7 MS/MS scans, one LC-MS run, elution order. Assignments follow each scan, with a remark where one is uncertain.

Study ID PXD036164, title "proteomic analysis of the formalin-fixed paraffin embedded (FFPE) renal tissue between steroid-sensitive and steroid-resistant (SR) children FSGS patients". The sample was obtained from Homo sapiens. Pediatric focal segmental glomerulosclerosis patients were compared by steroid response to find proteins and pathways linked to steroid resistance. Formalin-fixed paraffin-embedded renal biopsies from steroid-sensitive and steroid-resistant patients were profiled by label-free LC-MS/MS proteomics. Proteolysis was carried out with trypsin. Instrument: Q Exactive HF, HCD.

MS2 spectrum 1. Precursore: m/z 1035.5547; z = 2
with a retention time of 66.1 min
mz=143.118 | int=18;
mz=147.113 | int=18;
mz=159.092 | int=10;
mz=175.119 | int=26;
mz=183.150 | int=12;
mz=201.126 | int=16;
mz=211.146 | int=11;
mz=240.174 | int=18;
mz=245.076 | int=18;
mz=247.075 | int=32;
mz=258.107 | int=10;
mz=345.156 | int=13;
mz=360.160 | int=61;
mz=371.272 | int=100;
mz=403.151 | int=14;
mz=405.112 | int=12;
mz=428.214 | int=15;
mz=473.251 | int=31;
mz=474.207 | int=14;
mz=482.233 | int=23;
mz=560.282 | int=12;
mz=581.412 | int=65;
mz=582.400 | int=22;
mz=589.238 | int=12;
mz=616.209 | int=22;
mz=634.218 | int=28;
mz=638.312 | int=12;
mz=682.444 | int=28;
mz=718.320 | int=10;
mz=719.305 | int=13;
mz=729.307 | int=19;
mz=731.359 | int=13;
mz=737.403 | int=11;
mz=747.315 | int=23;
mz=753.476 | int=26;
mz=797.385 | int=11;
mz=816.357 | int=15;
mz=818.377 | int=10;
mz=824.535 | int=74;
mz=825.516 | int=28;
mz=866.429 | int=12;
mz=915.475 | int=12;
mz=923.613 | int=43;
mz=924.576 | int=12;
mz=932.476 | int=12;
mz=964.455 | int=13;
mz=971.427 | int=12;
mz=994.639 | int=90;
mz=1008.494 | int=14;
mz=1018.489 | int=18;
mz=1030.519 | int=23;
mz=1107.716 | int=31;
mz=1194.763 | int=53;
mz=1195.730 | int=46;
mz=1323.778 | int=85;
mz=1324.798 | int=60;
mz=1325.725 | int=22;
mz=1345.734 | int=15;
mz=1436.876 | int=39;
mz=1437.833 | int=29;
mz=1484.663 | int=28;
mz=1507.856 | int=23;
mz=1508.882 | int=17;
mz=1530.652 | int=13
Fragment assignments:
y3	371.272
y5	581.412
y6	682.444
y7	753.476
y8	824.535
y9	923.613
y10	994.639
y11	1107.716
y12	1194.763
y13	1323.778
y14	1436.876
b4	403.151
b6	634.218
b7	747.315
b6-H2O	616.209
b7-H2O	729.307
a7	719.305
int DEC(+57.02)	405.112
int EC(+57.02)AI	474.207
Possible peptides:
#1 GTDEC(+57.02)AIESIAVAATPIPK(+14.02)L, highly likely, 85%
Bond coverage: 12 of 19

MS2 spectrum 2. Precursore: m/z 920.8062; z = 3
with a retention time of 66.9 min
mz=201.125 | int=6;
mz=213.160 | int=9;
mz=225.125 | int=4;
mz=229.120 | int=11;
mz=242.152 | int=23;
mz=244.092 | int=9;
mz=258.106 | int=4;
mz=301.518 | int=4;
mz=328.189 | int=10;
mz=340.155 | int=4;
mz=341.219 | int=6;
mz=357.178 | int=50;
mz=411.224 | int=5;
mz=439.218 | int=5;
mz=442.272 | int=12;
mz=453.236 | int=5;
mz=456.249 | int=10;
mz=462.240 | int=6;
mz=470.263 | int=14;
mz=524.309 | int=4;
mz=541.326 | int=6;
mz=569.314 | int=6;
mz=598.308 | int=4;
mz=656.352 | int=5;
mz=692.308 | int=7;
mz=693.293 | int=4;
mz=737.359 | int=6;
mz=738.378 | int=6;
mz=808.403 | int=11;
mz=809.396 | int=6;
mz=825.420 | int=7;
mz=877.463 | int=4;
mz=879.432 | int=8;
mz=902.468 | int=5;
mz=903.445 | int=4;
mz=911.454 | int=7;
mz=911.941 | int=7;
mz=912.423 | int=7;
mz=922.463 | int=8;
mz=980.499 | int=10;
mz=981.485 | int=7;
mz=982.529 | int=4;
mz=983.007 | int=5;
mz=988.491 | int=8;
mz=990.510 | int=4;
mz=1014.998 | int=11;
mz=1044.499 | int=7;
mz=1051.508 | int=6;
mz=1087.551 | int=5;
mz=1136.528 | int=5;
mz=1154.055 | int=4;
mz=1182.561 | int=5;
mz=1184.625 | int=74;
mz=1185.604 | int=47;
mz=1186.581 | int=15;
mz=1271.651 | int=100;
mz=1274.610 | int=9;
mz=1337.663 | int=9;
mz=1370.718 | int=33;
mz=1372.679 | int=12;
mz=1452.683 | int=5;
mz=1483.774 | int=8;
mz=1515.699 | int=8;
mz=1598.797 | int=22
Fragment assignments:
y9	877.463
y20++	1014.998
y22++	1154.055
y25++	1274.610
b2	213.160
b4	341.219
Possible peptides:
#1 VLAGLYN(+0.98)PGDGHIDPYSLTM(+15.99)ALAAGAR, less likely, 20%
#2 VLAGLYNPGDGHIDPYSLTM(+15.99)ALAAGAR at M+1, less likely, 15%
#3 VLAGLYN(+0.98)P(+15.99)GDGHIDPYSLTMALAAGAR, less likely, 5%

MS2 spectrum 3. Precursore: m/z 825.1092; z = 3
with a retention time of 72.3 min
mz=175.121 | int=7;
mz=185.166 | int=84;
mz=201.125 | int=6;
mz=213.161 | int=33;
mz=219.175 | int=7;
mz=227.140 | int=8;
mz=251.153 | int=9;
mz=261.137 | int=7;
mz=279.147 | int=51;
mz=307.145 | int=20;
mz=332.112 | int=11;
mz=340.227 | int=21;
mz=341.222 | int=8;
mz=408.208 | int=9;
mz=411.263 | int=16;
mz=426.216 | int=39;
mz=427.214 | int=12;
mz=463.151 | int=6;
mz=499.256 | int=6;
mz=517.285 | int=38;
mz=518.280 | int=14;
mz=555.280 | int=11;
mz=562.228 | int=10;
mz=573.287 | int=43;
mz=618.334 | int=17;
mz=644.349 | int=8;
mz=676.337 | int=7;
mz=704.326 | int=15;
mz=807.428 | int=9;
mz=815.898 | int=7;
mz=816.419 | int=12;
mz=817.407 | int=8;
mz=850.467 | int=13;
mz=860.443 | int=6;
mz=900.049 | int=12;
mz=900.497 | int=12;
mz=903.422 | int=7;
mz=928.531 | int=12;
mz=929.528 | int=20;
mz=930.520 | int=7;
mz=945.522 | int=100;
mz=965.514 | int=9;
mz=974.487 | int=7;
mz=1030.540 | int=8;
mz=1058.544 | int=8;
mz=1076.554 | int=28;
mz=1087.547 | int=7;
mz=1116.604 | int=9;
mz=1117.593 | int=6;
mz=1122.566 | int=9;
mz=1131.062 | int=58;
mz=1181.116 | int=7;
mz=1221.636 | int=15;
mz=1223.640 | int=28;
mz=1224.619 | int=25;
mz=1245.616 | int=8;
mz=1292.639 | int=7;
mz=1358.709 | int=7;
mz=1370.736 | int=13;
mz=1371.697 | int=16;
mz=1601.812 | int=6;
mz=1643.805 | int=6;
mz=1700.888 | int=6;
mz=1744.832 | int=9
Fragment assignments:
y2	307.145
y4	517.285
y5	618.334
y7	860.443
y8	974.487
y9	1116.604
y11	1358.709
y14++	850.467
y16++	965.514
y18++	1087.547
y19++	1131.062
b2	213.161
b14++	807.428
y19-NH3++	1122.566
a2	185.166
int SDEM	463.151
Possible peptides:
#1 LVSDEMVVELIEK(+14.02)NLETPLC(+57.02)K, highly likely, 85%
Bond coverage: 11 of 20

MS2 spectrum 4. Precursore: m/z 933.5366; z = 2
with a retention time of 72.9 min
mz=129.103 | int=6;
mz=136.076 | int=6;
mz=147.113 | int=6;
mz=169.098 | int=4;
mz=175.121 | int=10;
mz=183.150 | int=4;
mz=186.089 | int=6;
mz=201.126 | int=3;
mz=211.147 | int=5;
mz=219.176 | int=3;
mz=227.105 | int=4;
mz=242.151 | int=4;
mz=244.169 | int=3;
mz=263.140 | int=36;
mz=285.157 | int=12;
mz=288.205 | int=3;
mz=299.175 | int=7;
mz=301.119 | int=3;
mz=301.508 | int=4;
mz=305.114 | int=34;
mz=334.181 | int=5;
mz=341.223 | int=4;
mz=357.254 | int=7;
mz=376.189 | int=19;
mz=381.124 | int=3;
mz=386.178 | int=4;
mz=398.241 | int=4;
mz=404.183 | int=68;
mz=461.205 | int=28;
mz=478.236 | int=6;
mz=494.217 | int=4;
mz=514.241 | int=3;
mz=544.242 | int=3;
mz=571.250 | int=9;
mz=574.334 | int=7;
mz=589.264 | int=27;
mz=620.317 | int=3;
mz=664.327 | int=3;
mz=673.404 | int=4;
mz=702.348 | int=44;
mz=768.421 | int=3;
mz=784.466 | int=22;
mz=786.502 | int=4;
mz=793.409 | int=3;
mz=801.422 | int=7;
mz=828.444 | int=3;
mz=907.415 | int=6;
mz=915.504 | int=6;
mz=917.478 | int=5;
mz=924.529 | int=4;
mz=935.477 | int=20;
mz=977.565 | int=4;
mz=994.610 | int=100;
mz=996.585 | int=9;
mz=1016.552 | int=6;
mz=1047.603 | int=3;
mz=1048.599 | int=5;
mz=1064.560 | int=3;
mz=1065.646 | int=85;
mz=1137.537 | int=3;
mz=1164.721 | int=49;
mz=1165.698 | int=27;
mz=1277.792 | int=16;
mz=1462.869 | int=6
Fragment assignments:
y1	175.121
y2	288.205
y6	574.334
y8	784.466
y10	994.610
y11	1065.646
y12	1164.721
y13	1277.792
y15	1462.869
b2	305.114
b3	404.183
b4	461.205
b5	589.264
b6	702.348
b7	801.422
y10-NH3	977.565
b3-H2O	386.178
b5-H2O	571.250
a3	376.189
p-H2O++	924.529
int AP	169.098
int PL-CO	183.150
int GQ	186.089
int PL	211.147
int QL	242.151
int VGQ	285.157
int VGQL	398.241
Possible peptides:
#1 (+27.99)-EFVGQLVAPLPLGTGALR, highly likely, 90%
Bond coverage: 11 of 17

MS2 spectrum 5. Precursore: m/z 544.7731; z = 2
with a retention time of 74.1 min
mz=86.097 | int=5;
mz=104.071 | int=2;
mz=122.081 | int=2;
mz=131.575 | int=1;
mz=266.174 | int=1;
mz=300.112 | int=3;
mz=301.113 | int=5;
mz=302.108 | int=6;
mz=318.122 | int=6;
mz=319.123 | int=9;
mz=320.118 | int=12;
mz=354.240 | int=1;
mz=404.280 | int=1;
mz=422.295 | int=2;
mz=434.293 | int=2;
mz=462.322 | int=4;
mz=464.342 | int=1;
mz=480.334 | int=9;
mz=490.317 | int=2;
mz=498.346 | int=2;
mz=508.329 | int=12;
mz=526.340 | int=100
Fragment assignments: none
Possible peptides: unassigned

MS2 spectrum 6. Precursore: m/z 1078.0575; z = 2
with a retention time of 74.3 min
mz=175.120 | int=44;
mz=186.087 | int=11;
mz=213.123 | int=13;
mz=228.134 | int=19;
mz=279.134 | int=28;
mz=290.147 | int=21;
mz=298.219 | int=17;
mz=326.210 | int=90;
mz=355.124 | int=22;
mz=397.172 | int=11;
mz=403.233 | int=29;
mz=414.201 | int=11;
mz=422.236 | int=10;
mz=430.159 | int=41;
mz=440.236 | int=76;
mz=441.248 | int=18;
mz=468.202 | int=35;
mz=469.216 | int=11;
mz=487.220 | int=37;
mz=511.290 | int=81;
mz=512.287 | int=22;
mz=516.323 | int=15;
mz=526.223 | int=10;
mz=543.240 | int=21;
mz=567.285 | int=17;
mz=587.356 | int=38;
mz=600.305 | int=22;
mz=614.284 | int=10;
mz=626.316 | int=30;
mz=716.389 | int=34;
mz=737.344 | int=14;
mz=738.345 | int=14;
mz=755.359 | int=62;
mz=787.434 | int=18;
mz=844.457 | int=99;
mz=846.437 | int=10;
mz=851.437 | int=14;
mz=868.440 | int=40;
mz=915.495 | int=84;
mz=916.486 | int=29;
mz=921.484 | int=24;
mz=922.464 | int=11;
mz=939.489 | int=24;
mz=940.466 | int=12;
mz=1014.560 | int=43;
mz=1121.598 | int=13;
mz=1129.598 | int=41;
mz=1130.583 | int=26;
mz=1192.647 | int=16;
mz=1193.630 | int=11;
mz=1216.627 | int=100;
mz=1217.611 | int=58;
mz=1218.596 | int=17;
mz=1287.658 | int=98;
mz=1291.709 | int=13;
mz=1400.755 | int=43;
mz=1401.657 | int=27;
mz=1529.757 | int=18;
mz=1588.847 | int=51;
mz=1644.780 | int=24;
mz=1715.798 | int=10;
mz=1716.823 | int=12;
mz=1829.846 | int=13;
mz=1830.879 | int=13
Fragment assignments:
y1	175.120
y2	290.147
y3	403.233
y4	516.323
y5	587.356
y6	716.389
y7	787.434
y8	844.457
y9	915.495
y10	1014.560
y11	1129.598
y12	1216.627
y13	1287.658
y14	1400.755
y15	1529.757
y16	1644.780
b2	213.123
b3	326.210
b5	511.290
b6	626.316
b7	755.359
b8	868.440
b9	939.489
y12-NH3++	600.305
b4-H2O	422.236
b7-H2O	737.344
b7-NH3	738.345
b9-H2O	921.484
b9-NH3	922.464
int NA	186.087
int IN	228.134
int INAD	414.201
int NADE	430.159
Possible peptides:
#1 (+27.99)-ALINADELASDVAGAEALLDR, more likely than not, 80%

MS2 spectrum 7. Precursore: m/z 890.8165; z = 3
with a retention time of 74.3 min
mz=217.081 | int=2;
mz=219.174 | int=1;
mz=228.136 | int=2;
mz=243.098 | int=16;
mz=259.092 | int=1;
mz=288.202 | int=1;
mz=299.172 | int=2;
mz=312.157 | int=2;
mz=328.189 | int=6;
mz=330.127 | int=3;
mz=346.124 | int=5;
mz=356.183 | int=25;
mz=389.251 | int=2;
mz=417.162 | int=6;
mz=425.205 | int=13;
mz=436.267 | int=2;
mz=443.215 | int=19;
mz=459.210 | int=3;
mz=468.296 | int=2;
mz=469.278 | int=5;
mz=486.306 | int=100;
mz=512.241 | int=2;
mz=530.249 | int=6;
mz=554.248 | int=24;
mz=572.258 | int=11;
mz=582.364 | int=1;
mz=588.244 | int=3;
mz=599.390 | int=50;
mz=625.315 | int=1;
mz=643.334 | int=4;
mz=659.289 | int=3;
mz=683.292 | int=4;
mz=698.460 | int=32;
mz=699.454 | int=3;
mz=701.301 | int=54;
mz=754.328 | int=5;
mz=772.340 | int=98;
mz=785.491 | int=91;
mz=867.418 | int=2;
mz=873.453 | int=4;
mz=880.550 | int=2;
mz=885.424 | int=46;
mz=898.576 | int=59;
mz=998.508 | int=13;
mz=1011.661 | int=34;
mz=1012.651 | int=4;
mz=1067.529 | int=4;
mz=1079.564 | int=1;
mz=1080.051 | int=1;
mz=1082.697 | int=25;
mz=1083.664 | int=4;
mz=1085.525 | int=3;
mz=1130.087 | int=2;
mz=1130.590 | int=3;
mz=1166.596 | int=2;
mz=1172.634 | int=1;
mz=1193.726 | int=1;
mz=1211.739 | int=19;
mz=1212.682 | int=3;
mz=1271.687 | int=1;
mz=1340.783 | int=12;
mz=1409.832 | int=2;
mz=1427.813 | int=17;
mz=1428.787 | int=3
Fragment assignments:
y10	1172.634
y11	1271.687
y20++	1079.564
y21++	1130.087
b2	228.136
b3	299.172
y21++ 13C	1130.590
Possible peptides:
#1 INALTAASEAAC(+57.02)LIVSVDETIK(+14.02)NPR, less likely, 20%
#2 INALTAASEAAC(+57.02)LIVSVDE(+14.02)TIKNPR, less likely, 10%
#3 INALTAASEAAC(+57.02)LIVSVD(+14.02)ETIKNPR, less likely, 5%